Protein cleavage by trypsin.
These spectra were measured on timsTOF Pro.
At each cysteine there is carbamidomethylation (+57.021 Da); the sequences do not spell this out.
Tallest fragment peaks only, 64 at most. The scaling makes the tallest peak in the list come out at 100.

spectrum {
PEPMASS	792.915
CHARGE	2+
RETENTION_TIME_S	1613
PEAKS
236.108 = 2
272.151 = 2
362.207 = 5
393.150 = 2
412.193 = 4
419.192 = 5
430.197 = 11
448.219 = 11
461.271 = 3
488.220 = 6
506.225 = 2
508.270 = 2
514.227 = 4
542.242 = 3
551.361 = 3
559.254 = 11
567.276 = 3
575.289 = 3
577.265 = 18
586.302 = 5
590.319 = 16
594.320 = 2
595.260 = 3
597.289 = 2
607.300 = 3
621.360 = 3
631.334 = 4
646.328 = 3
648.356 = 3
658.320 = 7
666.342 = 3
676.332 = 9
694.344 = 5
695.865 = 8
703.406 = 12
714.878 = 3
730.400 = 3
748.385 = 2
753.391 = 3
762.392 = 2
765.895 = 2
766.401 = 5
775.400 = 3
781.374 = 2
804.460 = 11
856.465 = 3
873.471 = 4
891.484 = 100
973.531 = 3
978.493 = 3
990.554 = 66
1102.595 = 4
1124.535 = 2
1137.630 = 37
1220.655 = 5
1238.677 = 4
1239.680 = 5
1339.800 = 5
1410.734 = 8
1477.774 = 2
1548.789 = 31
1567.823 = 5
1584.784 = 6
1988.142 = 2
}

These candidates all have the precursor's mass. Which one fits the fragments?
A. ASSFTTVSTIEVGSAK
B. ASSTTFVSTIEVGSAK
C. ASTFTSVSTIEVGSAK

B, i.e. ASSTTFVSTIEVGSAK. Matched ions (b and y): 10 for A, 12 for B and 10 for C.

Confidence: firm, 99%
Peak annotations:
  362.21 y4
  461.27 y5 +V
  590.32 y6 +E
  703.41 y7 +I
  804.46 y8 +T
  891.48 y9 +S
  990.55 y10 +V
  1137.63 y11 +F
  1238.68 y12 +T
  694.34 b7
  781.37 b8 +S
  1124.54 b11 +TIE
  873.47 y9-H2O
  973.53 y10-NH3
  1220.66 y12-H2O
  748.39 y15-H2O++
  430.20 b5-H2O
  577.27 b6-H2O
  676.33 b7-H2O
  1239.68 y12 isotope